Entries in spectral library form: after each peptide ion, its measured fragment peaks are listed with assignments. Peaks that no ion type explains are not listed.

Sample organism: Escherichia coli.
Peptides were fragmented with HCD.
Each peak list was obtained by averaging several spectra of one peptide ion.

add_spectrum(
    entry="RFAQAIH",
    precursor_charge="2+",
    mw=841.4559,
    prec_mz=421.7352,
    peaks=[(110.071,525,"imm. H"),(112.087,35,"imm. R-17"),(120.081,44,"imm. F"),(156.077,999,"y1"),(269.161,40,"y2"),(375.215,77,"b3"),(475.278,52,"a4"),(486.246,69,"b4-17"),(503.273,223,"b4"),(546.315,476,"a5"),(557.284,59,"b5-17"),(574.310,346,"b5"),(659.400,439,"a6"),(687.394,84,"b6")]
)
Estimated probability: 98%

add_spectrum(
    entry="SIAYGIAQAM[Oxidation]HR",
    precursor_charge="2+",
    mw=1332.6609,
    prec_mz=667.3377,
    peaks=[(110.072,516,"imm. H"),(136.076,760,"imm. Y"),(173.129,960,"a2"),(175.120,433,"y1"),(201.123,999,"b2"),(272.161,852,"b3"),(292.130,186,"internal AYG"),(450.231,234,"y8^2"),(474.234,228,"b5-18"),(530.250,228,"y4"),(531.761,425,"y9^2"),(567.280,519,"y10^2"),(658.316,593,"y5"),(665.349,350,"y6-64"),(729.345,943,"y6"),(835.450,423,"y8-64"),(842.430,212,"y7"),(899.452,822,"y8"),(998.515,179,"y9-64"),(1062.517,352,"y9"),(1069.562,195,"y10-64"),(1133.551,338,"y10")]
)
Estimated probability: 99%

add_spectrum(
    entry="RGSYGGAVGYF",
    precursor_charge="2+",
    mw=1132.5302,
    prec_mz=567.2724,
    peaks=[(120.081,347,"imm. F"),(136.076,999,"imm. Y"),(166.086,324,"y1"),(329.149,75,"y2"),(578.267,40,"b6"),(621.310,58,"a7"),(649.304,199,"b7"),(720.378,151,"a8"),(748.372,100,"b8"),(777.399,58,"a9"),(805.394,370,"b9"),(940.463,98,"a10"),(968.456,53,"b10")]
)
Estimated probability: 99%

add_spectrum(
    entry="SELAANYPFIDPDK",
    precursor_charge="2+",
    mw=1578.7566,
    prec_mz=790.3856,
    peaks=[(120.081,344,"imm. F"),(129.103,410,"y1-18"),(130.087,136,"y1-17"),(136.076,334,"imm. Y"),(147.113,293,"y1"),(157.134,130,"internal LA-28"),(185.129,180,"internal LA"),(189.087,321,"a2"),(217.082,999,"b2"),(217.135,201,"internal PF-28"),(245.130,283,"internal PF"),(262.141,139,"y2"),(314.172,147,"internal ELA"),(330.167,450,"b3"),(359.194,627,"y3"),(401.203,130,"b4"),(474.220,296,"y4"),(831.427,665,"y7"),(994.485,203,"y8"),(1108.530,223,"y9"),(1179.570,272,"y10"),(1250.606,186,"y11")]
)
Estimated probability: 99%